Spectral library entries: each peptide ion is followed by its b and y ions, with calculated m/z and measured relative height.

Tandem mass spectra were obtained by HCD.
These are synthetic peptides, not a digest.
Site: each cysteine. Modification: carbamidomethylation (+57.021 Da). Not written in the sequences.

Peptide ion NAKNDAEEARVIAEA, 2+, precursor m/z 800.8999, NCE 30
186.087 15 b2
219.098 4 y2
290.135 6 y3
314.182 16 b3
403.219 2 y4
428.225 18 b4
543.252 19 b5
550.260 11 b10++
599.794 21 b11++
614.289 7 b6
656.336 40 b12++
658.388 11 y6
691.855 29 b13++
708.360 85 y13++
729.425 28 y7
743.332 5 b7
743.878 20 y14++
756.376 38 b14++
858.468 23 y8
872.374 5 b8
943.412 2 b9
987.511 21 y9
1058.548 39 y10
1099.513 4 b10
1173.575 42 y11
1198.581 10 b11
1287.618 100 y12
1311.665 4 b12
1382.702 3 b13
1415.713 12 y13

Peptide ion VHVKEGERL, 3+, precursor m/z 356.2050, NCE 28
237.135 100 b2
366.206 38 y6++
415.740 38 y7++
474.267 80 y4
484.270 61 y8++
603.310 83 y5
731.405 53 y6
830.473 30 y7

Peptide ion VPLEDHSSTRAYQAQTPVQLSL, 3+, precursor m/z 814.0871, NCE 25
110.071 1 imm. H
132.102 8 y1
197.128 6 b2
219.134 33 y2
332.218 11 y3
460.277 7 y4
554.282 2 b5
656.398 10 y6
742.860 7 b13++
778.373 7 b7
778.379 7 b14++
842.408 33 b15++
892.932 100 b16++
941.458 6 b17++
990.992 70 b18++
1055.022 93 b19++
1111.564 30 b20++

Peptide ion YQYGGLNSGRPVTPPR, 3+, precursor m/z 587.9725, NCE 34
175.119 4 y1
272.172 1 y2
292.129 14 b2
333.700 1 y6++
369.224 6 y3
440.262 2 y8++
455.193 1 b3
470.272 2 y4
483.778 3 y9++
540.799 7 y10++
597.341 3 y11++
625.852 8 y12++
654.363 38 y13++
666.393 11 y6
735.894 100 y14++
799.924 6 y15++

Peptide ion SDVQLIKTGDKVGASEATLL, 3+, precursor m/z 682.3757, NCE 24
132.102 59 y1
203.066 6 b2
245.186 52 y2
302.135 13 b3
346.234 5 y3
430.193 17 b4
443.256 2 b8++
543.277 42 b5
593.327 3 b11++
633.345 5 y6
642.862 3 b12++
656.361 35 b6
706.891 4 b14++
750.407 14 b15++
784.456 5 b7
814.928 33 b16++
850.447 46 b17++
885.504 8 b8
900.971 100 b18++
957.513 34 b19++
1057.552 9 b10
1284.716 4 b12

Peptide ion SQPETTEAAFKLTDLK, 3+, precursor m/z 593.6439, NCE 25
147.113 1 y1
216.098 27 b2
260.197 8 y2
313.151 1 b3
375.224 1 y3
468.282 1 y8++
476.271 1 y4
503.800 1 y9++
568.322 1 y10++
589.356 1 y5
618.845 1 y11++
669.369 4 y12++
717.451 1 y6
733.891 2 y13++
782.417 100 y14++
864.519 1 y7
935.556 1 y8
1006.593 1 y9
1135.636 1 y10
1236.683 1 y11
1337.731 1 y12

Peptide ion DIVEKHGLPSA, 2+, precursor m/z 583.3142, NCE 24
177.087 2 y2
229.118 28 b2
274.140 100 y3
328.187 10 b3
355.203 1 y7++
387.224 3 y4
419.725 3 y8++
444.245 2 y5
446.748 2 b8++
457.229 5 b4
469.259 49 y9++
495.274 9 b9++
525.801 9 y10++
538.790 11 b10++
581.304 8 y6
585.324 2 b5
709.399 11 y7
722.383 2 b6
779.405 5 b7
838.442 21 y8
892.489 76 b8
937.510 24 y9

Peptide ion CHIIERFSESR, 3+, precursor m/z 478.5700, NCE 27
175.119 3 y1
262.151 15 y2
298.097 31 b2
313.151 1 y5++
391.194 6 y3
391.201 6 y6++
405.208 2 b6++
411.181 9 b3
455.723 7 y7++
512.265 43 y8++
522.258 1 b8++
524.265 1 b4
568.807 100 y9++
586.779 6 b9++
625.294 3 y5
630.296 2 b10++
637.336 12 y10++
653.308 1 b5

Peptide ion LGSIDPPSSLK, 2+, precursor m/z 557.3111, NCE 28
147.113 7 y1
171.113 13 b2
258.145 19 b3
314.687 4 y6++
371.229 3 b4
372.200 1 y7++
428.742 2 y8++
472.258 2 y9++
486.256 15 b5
531.314 4 y5
628.366 100 y6
743.393 45 y7
856.477 7 y8
943.509 9 y9
1000.531 15 y10